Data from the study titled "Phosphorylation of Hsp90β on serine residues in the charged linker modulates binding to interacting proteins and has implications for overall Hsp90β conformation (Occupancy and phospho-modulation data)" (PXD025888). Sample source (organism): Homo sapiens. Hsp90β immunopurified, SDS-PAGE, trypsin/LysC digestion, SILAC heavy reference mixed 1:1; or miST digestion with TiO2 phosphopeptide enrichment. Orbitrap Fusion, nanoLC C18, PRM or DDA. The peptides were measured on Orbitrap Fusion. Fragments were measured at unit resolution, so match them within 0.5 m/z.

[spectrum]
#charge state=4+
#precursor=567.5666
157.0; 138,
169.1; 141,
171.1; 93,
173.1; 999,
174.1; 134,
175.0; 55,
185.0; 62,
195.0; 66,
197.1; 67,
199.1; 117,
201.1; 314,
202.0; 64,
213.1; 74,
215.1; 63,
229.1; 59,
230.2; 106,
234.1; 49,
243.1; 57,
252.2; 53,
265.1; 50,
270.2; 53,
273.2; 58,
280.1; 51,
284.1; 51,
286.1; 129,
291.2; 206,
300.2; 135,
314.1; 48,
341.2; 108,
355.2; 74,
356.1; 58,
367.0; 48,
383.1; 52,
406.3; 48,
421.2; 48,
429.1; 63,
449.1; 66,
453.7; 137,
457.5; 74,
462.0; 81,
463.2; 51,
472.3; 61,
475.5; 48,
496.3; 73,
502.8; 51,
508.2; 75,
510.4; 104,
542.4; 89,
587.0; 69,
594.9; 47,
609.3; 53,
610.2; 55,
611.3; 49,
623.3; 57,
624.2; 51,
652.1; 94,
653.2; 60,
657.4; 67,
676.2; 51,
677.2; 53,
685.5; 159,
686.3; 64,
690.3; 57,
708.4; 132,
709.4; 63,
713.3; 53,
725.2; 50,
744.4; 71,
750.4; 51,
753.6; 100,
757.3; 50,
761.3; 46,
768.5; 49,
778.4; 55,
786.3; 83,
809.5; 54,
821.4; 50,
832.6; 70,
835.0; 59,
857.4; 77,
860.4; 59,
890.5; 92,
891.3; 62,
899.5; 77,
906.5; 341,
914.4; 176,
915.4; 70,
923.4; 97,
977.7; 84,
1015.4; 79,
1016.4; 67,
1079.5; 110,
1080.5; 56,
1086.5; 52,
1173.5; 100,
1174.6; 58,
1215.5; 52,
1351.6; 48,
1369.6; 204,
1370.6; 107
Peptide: SLIGVEYK[Label:13C(6)15N(2)]PVSATGAEDK[Label:13C(6)15N(2)]DK[Label:13C(6)15N(2)]K[Label:13C(6)15N(2)] - 99%
Calculated mass: 2266.2362 Da; Precursor mass error: +0.5 ppm; Explained intensity: 42%; Bonds covered: 16 of 20; Source protein: Bifunctional glutamate/proline--tRNA ligase (EPRS1, P07814); Residues: 944-964; Stretches of unproven order: S1-L2, G4-V5, P9-V10
Peak identities: 173.1 -> a2, 201.1 -> b2, 286.1 -> a3, 291.2 -> y2, 300.2 -> b6(2+), 314.1 -> b3, 406.3 -> y3, 508.2 -> y9(2+), 542.4 -> y4, 652.1 -> y18(3+), 657.4 -> y5, 685.5 -> y13(2+), 753.6 -> y14(2+), 786.3 -> y6, 835.0 -> y15(2+), 857.4 -> y7, 890.5 -> y16-18(2+), 899.5 -> y16(2+), 914.4 -> y8, 915.4 -> y8 iso1, 977.7 -> y18(2+), 1015.4 -> y9, 1086.5 -> y10, 1173.5 -> y11, 1174.6 -> y11 iso1, 1369.6 -> y13, 1370.6 -> y13 iso1